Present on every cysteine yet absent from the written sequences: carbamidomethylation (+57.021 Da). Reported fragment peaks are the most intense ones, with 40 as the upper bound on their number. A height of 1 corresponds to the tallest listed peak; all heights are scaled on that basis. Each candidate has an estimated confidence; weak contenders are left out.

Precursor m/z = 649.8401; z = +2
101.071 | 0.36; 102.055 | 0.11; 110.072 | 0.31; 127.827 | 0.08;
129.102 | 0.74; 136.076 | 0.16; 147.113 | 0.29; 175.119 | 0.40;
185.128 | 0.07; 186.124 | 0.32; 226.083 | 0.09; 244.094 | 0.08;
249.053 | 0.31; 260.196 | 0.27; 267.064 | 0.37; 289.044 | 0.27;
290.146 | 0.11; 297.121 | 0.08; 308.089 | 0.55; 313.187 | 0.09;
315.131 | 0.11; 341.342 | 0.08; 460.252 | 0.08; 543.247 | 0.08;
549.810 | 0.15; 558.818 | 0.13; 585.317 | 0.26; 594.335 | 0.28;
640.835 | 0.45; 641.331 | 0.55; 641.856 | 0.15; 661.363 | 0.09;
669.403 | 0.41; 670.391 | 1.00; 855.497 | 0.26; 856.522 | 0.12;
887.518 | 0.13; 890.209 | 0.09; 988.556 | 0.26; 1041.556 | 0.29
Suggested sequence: ENAEGKPLGIN(+0.98)R
Est. probability: 99%
Molecular formula: C54H91N17O20
Calculated mass: 1297.6626 Da
Precursor error: +2.3 ppm
Backbone bonds with an ion: 8 of 11
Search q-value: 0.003
Measured neutral mass: 1297.666 Da
Ions assigned:
101.071 | 0.36 (n/a); 102.055 | 0.11 (a1); 110.072 | 0.31 (n/a); 127.827 | 0.08 (n/a);
129.102 | 0.74 (n/a); 136.076 | 0.16 (n/a); 147.113 | 0.29 (n/a); 175.119 | 0.40 (y1);
185.128 | 0.07 (n/a); 186.124 | 0.32 (n/a); 226.083 | 0.09 (b2-H2O); 244.094 | 0.08 (b2);
249.053 | 0.31 (n/a); 260.196 | 0.27 (n/a); 267.064 | 0.37 (n/a); 289.044 | 0.27 (n/a);
290.146 | 0.11 (y2); 297.121 | 0.08 (b3-H2O); 308.089 | 0.55 (n/a); 313.187 | 0.09 (n/a);
315.131 | 0.11 (b3); 341.342 | 0.08 (n/a); 460.252 | 0.08 (y4); 543.247 | 0.08 (n/a);
549.810 | 0.15 (n/a); 558.818 | 0.13 (n/a); 585.317 | 0.26 (y11²⁺); 594.335 | 0.28 (n/a);
640.835 | 0.45 (prec-H2O²⁺); 641.331 | 0.55 (prec-NH3²⁺); 641.856 | 0.15 (n/a); 661.363 | 0.09 (n/a);
669.403 | 0.41 (n/a); 670.391 | 1.00 (y6); 855.497 | 0.26 (y8); 856.522 | 0.12 (n/a);
887.518 | 0.13 (n/a); 890.209 | 0.09 (n/a); 988.556 | 0.26 (n/a); 1041.556 | 0.29 (n/a)

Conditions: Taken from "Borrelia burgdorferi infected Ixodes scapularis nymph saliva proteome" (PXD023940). The study identifies saliva proteins secreted by Ixodes scapularis nymph ticks, uninfected or infected with Borrelia burgdorferi, to find candidates linked to Lyme disease transmission. Saliva was collected non-invasively from unfed nymphs, from nymphs fed on rabbits every 12 h through 72 h, and from replete-fed nymphs. Each time point was analysed by LC-MS/MS in triplicate. Experimental condition: organism: Ixodes scapularis; material: saliva. Peptides were produced with trypsin as the protease. The instrument was Q Exactive.